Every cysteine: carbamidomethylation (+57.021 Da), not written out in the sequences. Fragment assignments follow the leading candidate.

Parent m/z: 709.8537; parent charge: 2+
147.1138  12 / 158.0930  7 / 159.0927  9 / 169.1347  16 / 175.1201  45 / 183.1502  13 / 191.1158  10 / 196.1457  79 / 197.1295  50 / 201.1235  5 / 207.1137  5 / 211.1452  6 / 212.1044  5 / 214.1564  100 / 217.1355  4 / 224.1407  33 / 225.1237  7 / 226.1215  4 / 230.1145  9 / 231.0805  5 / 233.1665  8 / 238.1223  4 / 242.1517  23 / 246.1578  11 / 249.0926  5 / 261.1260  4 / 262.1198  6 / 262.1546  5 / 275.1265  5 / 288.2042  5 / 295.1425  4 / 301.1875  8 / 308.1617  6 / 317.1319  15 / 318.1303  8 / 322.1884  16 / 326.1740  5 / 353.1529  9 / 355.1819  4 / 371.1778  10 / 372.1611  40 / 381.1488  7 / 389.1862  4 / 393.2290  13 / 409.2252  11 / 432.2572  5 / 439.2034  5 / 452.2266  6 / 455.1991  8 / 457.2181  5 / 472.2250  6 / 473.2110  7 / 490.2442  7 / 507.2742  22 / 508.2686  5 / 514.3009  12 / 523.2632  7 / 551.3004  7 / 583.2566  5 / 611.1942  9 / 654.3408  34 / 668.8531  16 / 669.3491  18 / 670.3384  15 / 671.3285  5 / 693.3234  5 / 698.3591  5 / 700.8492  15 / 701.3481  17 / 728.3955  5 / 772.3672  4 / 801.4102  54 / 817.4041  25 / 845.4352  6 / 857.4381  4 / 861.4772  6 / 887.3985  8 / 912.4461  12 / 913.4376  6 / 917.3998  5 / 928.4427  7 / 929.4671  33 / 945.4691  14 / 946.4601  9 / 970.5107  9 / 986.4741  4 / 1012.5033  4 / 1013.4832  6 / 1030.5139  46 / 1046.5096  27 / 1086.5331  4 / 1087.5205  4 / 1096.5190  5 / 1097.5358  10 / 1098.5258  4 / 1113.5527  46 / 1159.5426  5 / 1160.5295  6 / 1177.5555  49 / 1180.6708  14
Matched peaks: 175.1201 [y1 +R] | 246.1578 [y2 +A] | 393.2290 [y3 +F] | 507.2742 [y4 +N] | 654.3408 [y5 +F] | 801.4102 [y6 +F] | 929.4671 [y7 +Q] | 1030.5139 [y8 +T] | 1177.5555 [y9 +M[+15.9949]] | 242.1517 [b2 +QI] | 389.1862 [b3 +M[+15.9949]] | 912.4461 [b7] | 158.0930 [y1-NH3] | 490.2442 [y4-NH3] | 1012.5033 [y8-H2O] | 1013.4832 [y8-NH3] | 1113.5527 [y9-CH4SO] | 1159.5426 [y9-H2O] | 1160.5295 [y9-NH3] | 224.1407 [b2-H2O] | 225.1237 [b2-NH3] | 371.1778 [b3-H2O] | 372.1611 [b3-NH3] | 472.2250 [b4-H2O] | 473.2110 [b4-NH3] | 214.1564 [a2] | 700.8492 [p-H2O²⁺] | 701.3481 [p-NH3²⁺] | 212.1044 [internal-TQ-H2O] | 230.1145 [internal-TQ] | 231.0805 [internal-M[+15.9949]T-H2O] | 249.0926 [internal-M[+15.9949]T] | 262.1198 [internal-FN]
Suggested sequence: QIM[+15.9949]TQFFNFAR
P(correct): 99%
Chemical formula: C65H95N17O17S
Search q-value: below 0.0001
Observed mass: 1417.693 Da
Order not shown by the fragments: Q1-I2
Likely co-fragmented peptide: ITCHSFGNLPLDFTSDFR, 3+, precursor 709.67. Ions: 322.1884 [y2] | 772.3672 [y6] | 887.3985 [y7] | 917.3998 [b8] | 1097.5358 [y9]

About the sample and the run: Sample source (organism): Bombyx mori. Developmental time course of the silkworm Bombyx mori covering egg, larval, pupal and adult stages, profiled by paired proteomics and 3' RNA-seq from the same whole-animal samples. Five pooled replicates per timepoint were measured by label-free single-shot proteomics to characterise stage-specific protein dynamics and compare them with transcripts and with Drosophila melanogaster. Enzymatic digestion was performed using trypsin. The mass spectrometer used was Orbitrap Exploris 480, with HCD as the fragmentation method.